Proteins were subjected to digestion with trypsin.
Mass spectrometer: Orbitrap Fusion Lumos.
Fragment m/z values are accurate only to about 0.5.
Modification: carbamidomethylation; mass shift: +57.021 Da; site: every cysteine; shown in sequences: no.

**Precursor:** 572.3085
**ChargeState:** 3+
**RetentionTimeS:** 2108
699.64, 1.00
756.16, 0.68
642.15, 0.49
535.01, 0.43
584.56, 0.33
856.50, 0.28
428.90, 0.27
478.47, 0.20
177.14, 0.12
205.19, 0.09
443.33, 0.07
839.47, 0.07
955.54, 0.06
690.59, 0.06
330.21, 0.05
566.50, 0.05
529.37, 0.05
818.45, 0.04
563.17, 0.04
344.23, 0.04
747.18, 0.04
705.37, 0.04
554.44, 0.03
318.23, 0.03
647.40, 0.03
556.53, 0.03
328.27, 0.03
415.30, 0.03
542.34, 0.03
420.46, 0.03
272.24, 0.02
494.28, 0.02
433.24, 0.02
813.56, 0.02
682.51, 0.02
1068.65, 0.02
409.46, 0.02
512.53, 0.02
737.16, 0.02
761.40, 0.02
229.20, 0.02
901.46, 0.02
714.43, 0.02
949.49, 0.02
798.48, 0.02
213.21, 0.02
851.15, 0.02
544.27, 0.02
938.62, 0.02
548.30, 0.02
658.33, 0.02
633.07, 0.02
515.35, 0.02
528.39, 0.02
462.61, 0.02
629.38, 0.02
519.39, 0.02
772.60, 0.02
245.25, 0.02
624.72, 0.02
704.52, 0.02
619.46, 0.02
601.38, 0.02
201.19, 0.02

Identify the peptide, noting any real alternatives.
GFLDDVIVPTETRPR [99%]

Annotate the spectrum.
177.14 a_2, 205.19 b_2, 272.24 y_2, 318.23 b_3, 415.30 b_4-H2O, 428.90 y_7++, 433.24 b_4, 478.47 y_8++, 535.01 y_9++, 584.56 y_10++, 642.15 y_11++, 647.40 b_6, 699.64 y_12++, 756.16 y_13++, 839.47 y_7-NH3, 856.50 y_7, 955.54 y_8, 1068.65 y_9

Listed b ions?
b2, b3, b4 and b6.

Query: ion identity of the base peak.
m/z 699.64 is assigned as y_12++, that is, the last 12 residues (DDVIVPTETRPR), charge 2+.

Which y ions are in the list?
y2, y7, y8, y9, y10, y11, y12 and y13.